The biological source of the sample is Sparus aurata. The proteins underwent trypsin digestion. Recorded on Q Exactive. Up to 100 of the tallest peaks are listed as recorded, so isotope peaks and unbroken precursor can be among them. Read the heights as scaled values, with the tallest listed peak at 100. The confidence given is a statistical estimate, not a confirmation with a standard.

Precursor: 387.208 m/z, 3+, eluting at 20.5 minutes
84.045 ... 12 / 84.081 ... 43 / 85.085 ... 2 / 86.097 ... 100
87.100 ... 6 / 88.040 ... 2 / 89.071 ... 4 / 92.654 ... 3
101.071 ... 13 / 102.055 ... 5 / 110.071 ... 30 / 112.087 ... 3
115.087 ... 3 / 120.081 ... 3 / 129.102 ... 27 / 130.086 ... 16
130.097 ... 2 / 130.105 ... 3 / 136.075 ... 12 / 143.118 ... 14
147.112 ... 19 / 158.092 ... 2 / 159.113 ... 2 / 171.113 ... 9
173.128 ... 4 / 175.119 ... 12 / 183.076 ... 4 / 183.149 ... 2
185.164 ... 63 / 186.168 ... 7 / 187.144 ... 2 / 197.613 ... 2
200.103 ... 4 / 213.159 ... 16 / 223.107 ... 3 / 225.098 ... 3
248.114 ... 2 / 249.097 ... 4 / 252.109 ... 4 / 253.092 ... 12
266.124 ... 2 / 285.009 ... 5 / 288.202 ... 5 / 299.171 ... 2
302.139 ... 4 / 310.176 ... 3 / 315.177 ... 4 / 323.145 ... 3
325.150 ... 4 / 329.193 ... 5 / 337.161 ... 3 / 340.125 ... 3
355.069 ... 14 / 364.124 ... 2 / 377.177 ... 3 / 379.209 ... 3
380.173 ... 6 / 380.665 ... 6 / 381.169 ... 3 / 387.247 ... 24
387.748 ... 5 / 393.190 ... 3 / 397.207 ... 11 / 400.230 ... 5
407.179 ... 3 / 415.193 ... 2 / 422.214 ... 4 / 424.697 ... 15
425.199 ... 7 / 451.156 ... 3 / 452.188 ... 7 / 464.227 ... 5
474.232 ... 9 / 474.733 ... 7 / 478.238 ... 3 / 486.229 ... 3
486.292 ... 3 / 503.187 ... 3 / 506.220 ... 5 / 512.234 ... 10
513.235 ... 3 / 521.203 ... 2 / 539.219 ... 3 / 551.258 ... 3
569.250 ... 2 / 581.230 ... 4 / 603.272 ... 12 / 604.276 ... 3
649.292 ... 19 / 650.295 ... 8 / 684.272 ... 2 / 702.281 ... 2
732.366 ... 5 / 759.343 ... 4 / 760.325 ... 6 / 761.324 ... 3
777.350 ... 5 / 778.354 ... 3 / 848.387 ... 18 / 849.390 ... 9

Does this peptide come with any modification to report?
Nope.

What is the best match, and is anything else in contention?
VLVAQHDSYK
Confidence in the match: secure, 99%
Also possible: n/a

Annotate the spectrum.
{"86.097": "imm(L/I)", "185.164": "a2+", "84.081": "imm(K-NH3)", "110.071": "imm(H)", "129.102": "y1-H2O+", "649.292": "y5+", "147.112": "y1+", "848.387": "y7+", "213.159": "b2+", "130.086": "y1-NH3+", "424.697": "y7++", "143.118": "int VA-CO", "101.071": "imm(Q)", "136.075": "imm(Y)", "84.045": "imm(Q-NH3)", "253.092": "int HD", "397.207": "y3+", "512.234": "y4+", "849.390": "y7+ 13C", "474.232": "y8++", "171.113": "int VA", "650.295": "y5+ 13C", "425.199": "y7++ 13C", "474.733": "y8++ 13C", "186.168": "a2+ 13C", "452.188": "int AQHD", "760.325": "y6-NH3+", "87.100": "imm(L/I) 13C", "380.173": "y6-H2O++", "380.665": "y6-NH3++", "777.350": "y6+", "200.103": "int AQ", "325.150": "y5++", "759.343": "y6-H2O+", "778.354": "y6+ 13C", "381.169": "y6-NH3++ 13C", "225.098": "int HD-CO", "761.324": "y6-NH3+ 13C", "310.176": "y2+", "340.125": "int HDS", "513.235": "y4+ 13C", "503.187": "int HDSY", "130.105": "y1-H2O+ 13C", "337.161": "int AQH", "266.124": "int QH", "88.040": "imm(D)", "85.085": "imm(K-NH3) 13C", "299.171": "int VAQ"}